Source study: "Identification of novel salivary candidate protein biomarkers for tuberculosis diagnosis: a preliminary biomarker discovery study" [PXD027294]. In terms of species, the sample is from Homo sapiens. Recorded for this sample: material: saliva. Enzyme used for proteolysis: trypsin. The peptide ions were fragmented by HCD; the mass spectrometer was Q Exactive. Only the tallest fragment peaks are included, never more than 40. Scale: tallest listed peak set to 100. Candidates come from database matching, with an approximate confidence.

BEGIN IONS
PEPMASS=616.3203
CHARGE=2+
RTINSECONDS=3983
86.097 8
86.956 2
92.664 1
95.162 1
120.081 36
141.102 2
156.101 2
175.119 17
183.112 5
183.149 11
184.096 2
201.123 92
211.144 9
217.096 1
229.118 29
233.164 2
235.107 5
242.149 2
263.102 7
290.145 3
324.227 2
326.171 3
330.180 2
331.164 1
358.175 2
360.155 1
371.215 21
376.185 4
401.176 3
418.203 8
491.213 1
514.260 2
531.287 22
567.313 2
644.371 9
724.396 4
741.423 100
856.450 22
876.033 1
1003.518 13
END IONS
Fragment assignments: 175.119 -> y1 +R | 644.371 -> y5 | 741.423 -> y6 +P | 371.215 -> y6^2+ | 856.450 -> y7 +D | 1003.518 -> y8 +F | 229.118 -> b2 +DL | 376.185 -> b3 +F | 491.213 -> b4 +D | 724.396 -> y6-NH3 | 358.175 -> b3-H2O | 201.123 -> a2 | 235.107 -> int(FD-CO) | 242.149 -> int(IQ) | 263.102 -> int(FD) | 360.155 -> int(FDP) | 567.313 -> int(PVIQE) | 86.097 -> imm L/I | 120.081 -> imm F
Best candidate: DLFDPVIQER (good, 90%) or DLFDPIVQER (speculative, 10%)
Elemental formula: C55H86N14O18 | Precursor error: +1.3 ppm | Share of listed intensity explained: 81% | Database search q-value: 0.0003 | Cleavage: one end was not made by the enzyme | Residues whose order the peaks leave open: D1-L2, V6-E9